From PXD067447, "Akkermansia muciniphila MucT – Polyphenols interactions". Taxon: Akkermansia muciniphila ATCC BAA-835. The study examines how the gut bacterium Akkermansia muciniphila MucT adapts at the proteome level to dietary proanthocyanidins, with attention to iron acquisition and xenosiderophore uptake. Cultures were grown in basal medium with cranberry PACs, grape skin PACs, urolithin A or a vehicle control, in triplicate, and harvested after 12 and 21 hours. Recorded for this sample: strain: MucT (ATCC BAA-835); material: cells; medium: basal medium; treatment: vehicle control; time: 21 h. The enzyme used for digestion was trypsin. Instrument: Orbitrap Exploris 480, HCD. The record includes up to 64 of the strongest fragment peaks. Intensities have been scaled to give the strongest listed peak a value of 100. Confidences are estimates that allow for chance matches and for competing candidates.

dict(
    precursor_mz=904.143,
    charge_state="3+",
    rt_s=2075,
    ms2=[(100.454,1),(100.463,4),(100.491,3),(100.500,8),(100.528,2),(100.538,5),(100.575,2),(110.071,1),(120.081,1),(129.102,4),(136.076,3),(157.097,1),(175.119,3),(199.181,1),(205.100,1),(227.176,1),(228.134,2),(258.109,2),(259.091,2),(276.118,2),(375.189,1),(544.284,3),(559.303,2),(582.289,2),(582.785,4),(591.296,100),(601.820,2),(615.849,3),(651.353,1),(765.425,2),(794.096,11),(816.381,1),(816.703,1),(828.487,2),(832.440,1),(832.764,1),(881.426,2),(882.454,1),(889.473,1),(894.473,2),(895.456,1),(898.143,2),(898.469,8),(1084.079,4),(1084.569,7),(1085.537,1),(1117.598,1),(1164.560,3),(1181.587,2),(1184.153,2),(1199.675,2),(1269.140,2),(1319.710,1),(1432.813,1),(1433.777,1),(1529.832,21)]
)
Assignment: SKDGRPVTLYILADPWGSPYRYR - 0.90
Calculated mass: 2709.4027 Da | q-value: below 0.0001 | Measured neutral mass: 2709.407 Da | Order not shown by the fragments: S1-D3, G4-R5, P6-Y10, L12-D14, P15-Y22
Fragment ions: immonium Y at 136.076; y(1) at 175.119; internal-IL-CO at 199.181; internal-IL at 227.176; b(5) at 544.284; b(10)^2+ at 559.303; y(9)-H2O^2+ at 582.289; y(9)-NH3^2+ at 582.785; y(9)^2+ at 591.296; b(11)^2+ at 615.849; b(14)^2+ at 765.425; y(20)^3+ at 794.096; y(7)-NH3 at 881.426; precursor-H2O^3+ at 898.143; y(18)^2+ at 1084.079; b(10) at 1117.598; y(9)-NH3 at 1164.560; y(9) at 1181.587; b(14) at 1529.832